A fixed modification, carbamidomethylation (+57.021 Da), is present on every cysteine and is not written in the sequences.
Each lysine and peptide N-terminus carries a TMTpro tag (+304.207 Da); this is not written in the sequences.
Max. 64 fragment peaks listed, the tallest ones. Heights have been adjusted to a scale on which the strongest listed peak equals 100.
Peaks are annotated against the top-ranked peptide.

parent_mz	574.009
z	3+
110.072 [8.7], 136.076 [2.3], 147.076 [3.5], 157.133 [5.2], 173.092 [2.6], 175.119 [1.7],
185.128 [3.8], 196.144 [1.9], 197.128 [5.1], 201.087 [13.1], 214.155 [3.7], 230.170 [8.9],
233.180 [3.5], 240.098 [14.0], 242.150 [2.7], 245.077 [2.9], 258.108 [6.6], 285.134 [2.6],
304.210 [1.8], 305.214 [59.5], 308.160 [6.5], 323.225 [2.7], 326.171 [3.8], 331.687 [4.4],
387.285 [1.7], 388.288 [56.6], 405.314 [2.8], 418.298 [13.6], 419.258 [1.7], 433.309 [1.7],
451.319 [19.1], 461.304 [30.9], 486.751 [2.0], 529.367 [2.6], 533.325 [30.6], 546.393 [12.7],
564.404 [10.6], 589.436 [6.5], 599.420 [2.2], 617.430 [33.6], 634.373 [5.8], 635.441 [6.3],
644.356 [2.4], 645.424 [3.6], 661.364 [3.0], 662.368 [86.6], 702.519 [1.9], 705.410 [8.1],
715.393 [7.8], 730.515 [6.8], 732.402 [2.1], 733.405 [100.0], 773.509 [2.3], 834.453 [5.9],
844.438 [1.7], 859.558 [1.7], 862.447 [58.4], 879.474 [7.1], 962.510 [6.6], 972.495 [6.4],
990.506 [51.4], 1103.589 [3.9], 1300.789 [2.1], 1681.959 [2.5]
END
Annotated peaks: none made
Suggested sequence: unknown
Measured neutral mass: 1719.005 Da

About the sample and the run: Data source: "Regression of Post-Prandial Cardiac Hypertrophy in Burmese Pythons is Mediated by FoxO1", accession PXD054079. The sample derives from Python bivittatus. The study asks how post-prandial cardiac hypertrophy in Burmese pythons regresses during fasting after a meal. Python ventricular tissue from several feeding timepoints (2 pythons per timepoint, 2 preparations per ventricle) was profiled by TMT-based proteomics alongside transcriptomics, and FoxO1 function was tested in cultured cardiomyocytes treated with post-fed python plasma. Recorded for this sample: material: heart ventricle tissue; mixed: pooled feeding timepoints (TMT multiplex). The protease here was trypsin. What were the spectra measured on? Q Exactive HF-X. The software merged each recognised isotope cluster into one peak at charge 1.